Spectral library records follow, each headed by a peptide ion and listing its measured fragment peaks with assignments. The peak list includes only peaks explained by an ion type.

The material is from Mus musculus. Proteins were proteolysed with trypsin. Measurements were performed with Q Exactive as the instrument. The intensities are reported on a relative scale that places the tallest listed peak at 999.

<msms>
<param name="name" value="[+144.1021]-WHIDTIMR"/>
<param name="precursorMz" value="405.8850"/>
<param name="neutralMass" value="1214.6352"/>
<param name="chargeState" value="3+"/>
<productMz>104.0530 110.0710 112.0870 145.1080 158.0920 175.1190 234.6270 289.1330 303.1930 306.1590 312.1550 330.1660 331.1880 348.6830 402.2160 419.2430 440.2530 468.2480 502.2830 520.2910 617.3080 618.2970 635.3180 696.3610 748.4020</productMz>
<y>84 184 58 402 245 999 186 478 70 394 209 107 460 243 68 259 187 435 40 705 134 52 617 41 71</y>
<ion>"imm. M" "imm. H" "imm. R-NH3" "whole tag" "y1-NH3" "y1" "b2 2+" "y2-NH3" "a1" "y2" "int IDT-H2O" "int IDT" "b1" "b4 2+" "y3-NH3" "y3" "a2" "b2" "y4-H2O" "y4" "y5-H2O" "y5-NH3" "y5" "b4" "y6"</ion>
</msms>
ID confidence: 99%

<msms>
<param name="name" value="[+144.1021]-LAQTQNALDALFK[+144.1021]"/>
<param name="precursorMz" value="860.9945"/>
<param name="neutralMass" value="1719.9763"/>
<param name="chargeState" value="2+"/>
<productMz>120.0810 145.1080 212.1030 230.1130 230.1980 243.1090 258.1930 291.2150 300.1550 301.2350 314.1460 329.2300 344.1570 371.1910 415.1940 429.2940 438.2830 457.2890 540.3260 551.3680 558.3370 622.4050 658.4030 668.3850 686.3960 720.4070 737.4320 783.4140 800.4380 850.5160 854.4500 871.4760 921.5530 984.5610 1035.5959 1082.5620 1099.5880 1146.6340 1170.6240 1264.7000 1463.7970</productMz>
<y>114 643 60 74 232 40 425 956 107 42 46 248 39 39 53 216 999 539 230 349 139 641 39 74 135 68 249 44 232 153 45 220 127 46 102 64 122 57 52 84 50</y>
<ion>"imm. F" "whole tag" "int QT-H2O" "int QT" "a1" "int QN" "b1" "y1" "int ALD" "a2" "int QNA" "b2" "int TQN" "int ALDA" "int TQNA" "a3" "y2" "b3" "b4-H2O" "y3" "b4" "y4" "a5" "b5-H2O" "b5" "y5-NH3" "y5" "b6-NH3" "b6" "y6" "b7-NH3" "b7" "y7" "b8" "y8" "b9-NH3" "b9" "y9-NH3" "b10" "y10" "y12"</ion>
</msms>
ID confidence: 99%

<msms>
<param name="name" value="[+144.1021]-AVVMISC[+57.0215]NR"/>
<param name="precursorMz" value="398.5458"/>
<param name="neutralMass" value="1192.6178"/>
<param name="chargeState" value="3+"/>
<productMz>104.0530 112.0870 133.0430 145.1080 158.0920 175.1190 216.1460 272.1350 287.2200 289.1620 315.2150 386.2880 414.2830 449.1930 536.2250 545.3240 649.3100</productMz>
<y>81 86 55 406 269 999 141 88 69 59 441 130 551 96 406 58 103</y>
<ion>"imm. M" "imm. R-NH3" "imm. C(cam)" "whole tag" "y1-NH3" "y1" "b1" "y2-NH3" "a2" "y2" "b2" "a3" "b3" "y3" "y4" "b4" "y5"</ion>
</msms>
ID confidence: 99%

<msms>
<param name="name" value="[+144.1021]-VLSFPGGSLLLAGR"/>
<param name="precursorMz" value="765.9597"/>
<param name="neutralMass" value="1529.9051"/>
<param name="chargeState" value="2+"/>
<productMz>120.0810 145.1080 158.0920 175.1190 212.1020 216.1820 217.1340 232.1400 242.1500 244.1770 245.1280 299.1350 303.1760 357.2610 412.2180 416.2610 416.2980 426.2830 444.2940 525.3030 529.3470 563.3670 573.3520 591.3610 786.4820 843.5060 922.5440 923.5320 940.5570 1087.6250 1174.6580 1269.7280 1287.7430</productMz>
<y>126 284 49 184 59 139 38 53 49 223 29 52 31 99 81 50 50 382 144 96 33 83 117 43 35 112 31 48 999 203 304 29 290</y>
<ion>"imm. F" "whole tag" "y1-NH3" "y1" "int PGG" "a1" "int FP-CO" "y2" "int LAG" "b1" "int FP" "int PGGS" "y3" "b2" "int PGGSL" "y4" "a3" "b3-H2O" "b3" "int PGGSLL" "y5" "a4" "b4-H2O" "b4" "y8" "y9" "y10-H2O" "y10-NH3" "y10" "y11" "y12" "y13-H2O" "y13"</ion>
</msms>
ID confidence: 99%

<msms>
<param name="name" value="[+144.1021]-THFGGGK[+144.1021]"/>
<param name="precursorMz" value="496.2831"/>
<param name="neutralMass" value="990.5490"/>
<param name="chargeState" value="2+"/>
<productMz>110.0710 145.1080 218.1620 246.1570 291.2150 348.2360 373.7070 383.2170 388.2310 405.2580 462.2800 487.2720 609.3480 746.4100</productMz>
<y>548 613 178 133 798 124 164 118 115 715 999 101 998 302</y>
<ion>"imm. H" "whole tag" "a1" "b1" "y1" "y2" "y6 2+" "b2" "y3-NH3" "y3" "y4" "precursor-H2O 2+" "y5" "y6"</ion>
</msms>
ID confidence: 99%

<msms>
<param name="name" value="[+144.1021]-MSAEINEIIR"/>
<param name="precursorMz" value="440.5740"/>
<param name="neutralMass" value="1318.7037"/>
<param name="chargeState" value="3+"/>
<productMz>102.0550 145.1080 158.0920 175.1190 248.1540 271.1770 276.1490 288.2030 357.1780 363.1820 401.2870 406.2240 416.2080 434.2190 512.3200 530.3300 535.2670 563.2620 627.3460 644.3730 676.3450</productMz>
<y>117 324 216 999 73 141 153 373 75 180 301 146 88 487 64 275 194 656 164 277 71</y>
<ion>"imm. E" "whole tag" "y1-NH3" "y1" "a1" "y2-NH3" "b1" "y2" "int EIN" "b2" "y3" "a3" "b3-H2O" "b3" "y4-H2O" "y4" "a4" "b4" "y5-NH3" "y5" "b5"</ion>
</msms>
ID confidence: 99%